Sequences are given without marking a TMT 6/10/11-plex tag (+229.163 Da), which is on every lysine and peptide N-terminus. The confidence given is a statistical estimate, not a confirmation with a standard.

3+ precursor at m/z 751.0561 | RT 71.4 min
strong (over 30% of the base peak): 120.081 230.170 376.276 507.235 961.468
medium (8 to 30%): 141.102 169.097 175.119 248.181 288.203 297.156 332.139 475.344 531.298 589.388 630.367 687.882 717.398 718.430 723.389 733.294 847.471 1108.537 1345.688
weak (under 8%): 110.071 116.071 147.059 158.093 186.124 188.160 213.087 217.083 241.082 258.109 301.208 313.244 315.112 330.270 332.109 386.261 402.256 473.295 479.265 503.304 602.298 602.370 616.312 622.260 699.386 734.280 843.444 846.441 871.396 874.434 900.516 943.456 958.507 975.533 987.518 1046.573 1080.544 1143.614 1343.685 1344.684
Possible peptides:
1. ATEVSEDFPAQEENVK	near certain
Modifications: only the fixed ones | Molecular formula: C92[13C]8H157N21[15N]2O35 | Error: +1.9 ppm | Explained intensity: 64% | Bond coverage: 15 of 15 | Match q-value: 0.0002 | Protein: Protein C-mannosyl-transferase DPY19L3 (DPY19L3, Q6ZPD9) | Residues: 12-27 | Protein's organism: Homo sapiens | Neutral mass: 2250.146 Da | Order not fixed by the main ion series: none
Labelled peaks:
120.081: immonium F
141.102: internal-PA-CO
169.097: internal-PA
217.083: internal-SE
230.170: whole tag
258.109: internal-QE
297.156: internal-PAQ
301.208: b1
332.109: internal-SED
376.276: y1
402.256: b2
475.344: y2
479.265: y6-H2O++
503.304: a3
531.298: b3
589.388: y3
602.370: a4
630.367: b4
699.386: b5-H2O
717.398: b5
718.430: y4
846.441: b6
847.471: y5
943.456: b7-H2O
958.507: y6-NH3
961.468: b7
975.533: y6
1046.573: y7
1080.544: a8
1108.537: b8
1143.614: y8

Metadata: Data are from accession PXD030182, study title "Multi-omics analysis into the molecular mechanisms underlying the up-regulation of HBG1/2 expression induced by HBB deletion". Sample organism: Homo sapiens. Conditions of this sample: strain: HUDEP2; material: cells; mixed conditions: wild type and HBB knockout. The peptides result from digestion with trypsin. Measured on LTQ Orbitrap (HCD).